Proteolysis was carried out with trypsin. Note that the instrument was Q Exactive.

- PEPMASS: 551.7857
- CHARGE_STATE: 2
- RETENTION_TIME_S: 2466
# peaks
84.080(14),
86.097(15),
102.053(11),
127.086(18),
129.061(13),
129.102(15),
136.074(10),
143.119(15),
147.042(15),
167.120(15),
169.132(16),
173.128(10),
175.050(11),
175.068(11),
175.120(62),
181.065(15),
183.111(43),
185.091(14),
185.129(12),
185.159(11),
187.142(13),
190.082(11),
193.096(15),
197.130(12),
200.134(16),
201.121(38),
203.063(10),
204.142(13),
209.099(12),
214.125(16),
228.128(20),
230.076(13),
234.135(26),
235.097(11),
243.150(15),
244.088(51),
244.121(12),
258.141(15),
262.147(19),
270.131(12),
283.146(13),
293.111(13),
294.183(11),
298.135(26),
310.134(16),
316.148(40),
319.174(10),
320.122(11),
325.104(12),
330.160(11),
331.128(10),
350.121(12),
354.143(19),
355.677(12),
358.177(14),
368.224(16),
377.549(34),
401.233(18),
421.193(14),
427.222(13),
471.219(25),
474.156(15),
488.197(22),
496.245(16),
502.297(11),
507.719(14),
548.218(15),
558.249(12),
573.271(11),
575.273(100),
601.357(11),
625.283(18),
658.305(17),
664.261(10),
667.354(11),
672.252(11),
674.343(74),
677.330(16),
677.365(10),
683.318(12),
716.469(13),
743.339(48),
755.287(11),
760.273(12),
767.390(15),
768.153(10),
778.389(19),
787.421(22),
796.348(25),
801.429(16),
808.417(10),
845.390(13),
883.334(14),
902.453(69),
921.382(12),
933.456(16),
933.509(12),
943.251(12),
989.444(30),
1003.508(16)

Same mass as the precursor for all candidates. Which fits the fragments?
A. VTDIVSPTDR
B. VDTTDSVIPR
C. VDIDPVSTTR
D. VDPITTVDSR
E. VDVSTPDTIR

A, sequence VTDIVSPTDR. Matched fragment ions of the b and y series: 8 for A, 4 for B, 2 for C, 3 for D and 2 for E.

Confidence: 0.99
Ion assignments: y5 at 575.273, y6 at 674.343, y8 at 902.453, y1 at 175.120, b2-H2O at 183.111, b3 at 316.148, b2 at 201.121, b3-H2O at 298.135, y4-NH3 at 471.219, y7 at 787.421, y9 at 1003.508, imm(L/I) at 86.097, y5-NH3 at 558.249, a2 at 173.128